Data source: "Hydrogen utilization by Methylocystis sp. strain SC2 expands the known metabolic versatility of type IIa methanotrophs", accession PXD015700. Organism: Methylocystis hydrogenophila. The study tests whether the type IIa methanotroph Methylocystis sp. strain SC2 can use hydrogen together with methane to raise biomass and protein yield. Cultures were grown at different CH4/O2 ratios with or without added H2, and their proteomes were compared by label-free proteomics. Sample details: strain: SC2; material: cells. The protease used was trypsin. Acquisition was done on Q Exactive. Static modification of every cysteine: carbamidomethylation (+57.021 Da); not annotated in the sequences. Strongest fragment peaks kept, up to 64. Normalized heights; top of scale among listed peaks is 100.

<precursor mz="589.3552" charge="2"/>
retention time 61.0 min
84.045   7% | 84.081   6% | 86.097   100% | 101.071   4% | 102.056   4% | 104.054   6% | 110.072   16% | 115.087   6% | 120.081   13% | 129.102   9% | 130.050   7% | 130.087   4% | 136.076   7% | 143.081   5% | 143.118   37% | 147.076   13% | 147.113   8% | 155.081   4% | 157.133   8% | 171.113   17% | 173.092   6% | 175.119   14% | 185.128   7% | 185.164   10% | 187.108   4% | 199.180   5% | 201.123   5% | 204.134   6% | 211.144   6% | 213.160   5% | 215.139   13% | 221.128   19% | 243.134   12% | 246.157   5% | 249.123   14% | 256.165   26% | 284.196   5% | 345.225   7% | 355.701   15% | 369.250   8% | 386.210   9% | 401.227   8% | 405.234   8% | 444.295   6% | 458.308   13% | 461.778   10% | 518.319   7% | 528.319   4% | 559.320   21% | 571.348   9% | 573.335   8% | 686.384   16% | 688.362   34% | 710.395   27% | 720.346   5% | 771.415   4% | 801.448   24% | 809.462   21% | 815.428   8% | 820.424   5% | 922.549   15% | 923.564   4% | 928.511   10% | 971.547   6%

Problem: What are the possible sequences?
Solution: AAILVHDIGLR - very strong, 99%

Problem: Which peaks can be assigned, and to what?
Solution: 86.097 (Imm-L/I); 110.072 (Imm-H); 115.087 (a2); 143.081 (b2); 143.118 (int IG-CO); 157.133 (int AI-CO); 171.113 (int IG); 175.119 (y1); 185.128 (int AI); 185.164 (int LV-CO); 213.160 (int LV); 256.165 (b3); 284.196 (int IGL); 345.225 (y3); 355.701 (y6++); 369.250 (b4); 405.234 (y7++); 458.308 (y4); 461.778 (y8++); 518.319 (y9++); 573.335 (y5); 710.395 (y6); 809.462 (y7); 922.549 (y8)

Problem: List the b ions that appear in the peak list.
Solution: b2, b3 and b4.

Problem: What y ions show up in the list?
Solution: y1, y3, y4, y5, y6, y7, y8 and y9.